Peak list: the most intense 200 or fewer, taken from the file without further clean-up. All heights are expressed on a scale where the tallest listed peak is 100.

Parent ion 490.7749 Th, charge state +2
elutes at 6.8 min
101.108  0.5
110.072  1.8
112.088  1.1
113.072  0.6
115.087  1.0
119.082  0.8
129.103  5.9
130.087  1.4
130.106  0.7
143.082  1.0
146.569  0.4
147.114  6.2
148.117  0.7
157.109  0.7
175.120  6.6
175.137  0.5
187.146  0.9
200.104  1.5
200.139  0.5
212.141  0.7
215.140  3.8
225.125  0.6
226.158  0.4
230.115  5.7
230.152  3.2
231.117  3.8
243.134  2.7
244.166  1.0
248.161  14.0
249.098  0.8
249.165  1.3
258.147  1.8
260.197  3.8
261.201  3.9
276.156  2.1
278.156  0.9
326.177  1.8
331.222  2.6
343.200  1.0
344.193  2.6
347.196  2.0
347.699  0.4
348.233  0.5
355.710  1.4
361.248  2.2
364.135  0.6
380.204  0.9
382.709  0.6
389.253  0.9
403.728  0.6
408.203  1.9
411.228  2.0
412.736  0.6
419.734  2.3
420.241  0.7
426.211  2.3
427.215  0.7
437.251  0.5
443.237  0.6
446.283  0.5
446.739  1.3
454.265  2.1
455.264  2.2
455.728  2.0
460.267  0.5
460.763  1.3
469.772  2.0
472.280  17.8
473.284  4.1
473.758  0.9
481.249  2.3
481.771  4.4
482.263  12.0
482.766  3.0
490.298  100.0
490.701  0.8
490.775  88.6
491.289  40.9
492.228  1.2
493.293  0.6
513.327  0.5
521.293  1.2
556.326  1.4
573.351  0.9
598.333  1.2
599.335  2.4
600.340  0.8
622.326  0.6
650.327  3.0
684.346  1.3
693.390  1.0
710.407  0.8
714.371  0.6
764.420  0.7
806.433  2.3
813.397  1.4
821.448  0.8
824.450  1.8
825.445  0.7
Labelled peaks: 110.072 is imm(H), 112.088 is imm(R-17), 115.087 is a_2, 143.082 is b_2, 157.109 is y_1-18, 175.120 is y_1, 200.104 is b_3, 331.222 is y_2, 347.196 is y_5-17^2, 347.699 is y_5-17^2 iso1, 355.710 is y_5^2, 380.204 is a_5, 382.709 is y_6-17^2, 408.203 is b_5, 411.228 is y_7-17^2, 419.734 is y_7^2, 443.237 is y_3-17, 446.739 is y_8-17^2, 455.264 is y_8^2, 460.267 is y_3, 481.771 is prec-18^2, 482.263 is prec-17^2, 482.766 is prec-17^2 iso1, 490.775 is prec^2, 493.293 is a_6, 521.293 is b_6, 556.326 is y_4-17, 573.351 is y_4, 650.327 is b_7, 693.390 is y_5-17, 710.407 is y_5, 764.420 is y_6-17, 806.433 is b_8, 821.448 is y_7-17
Best candidate: AAGAHIERR
Estimated confidence: 99%
PTMs: none
Formula: C40H69N17O12
Calculated monoisotopic mass: 979.5312 Da
Precursor error: +4.2 ppm
Matched intensity: 36%
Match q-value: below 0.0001

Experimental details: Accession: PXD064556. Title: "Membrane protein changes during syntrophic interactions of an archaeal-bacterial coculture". Species listed for the study: Nitratidesulfovibrio vulgaris str. Hildenborough and Methanococcus maripaludis S2. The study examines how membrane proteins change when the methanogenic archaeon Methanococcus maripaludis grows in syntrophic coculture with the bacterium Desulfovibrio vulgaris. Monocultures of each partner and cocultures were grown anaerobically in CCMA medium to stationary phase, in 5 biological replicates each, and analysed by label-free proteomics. Cleaved with trypsin. Spectra were acquired by HCD fragmentation; the instrument was Orbitrap Exploris 480.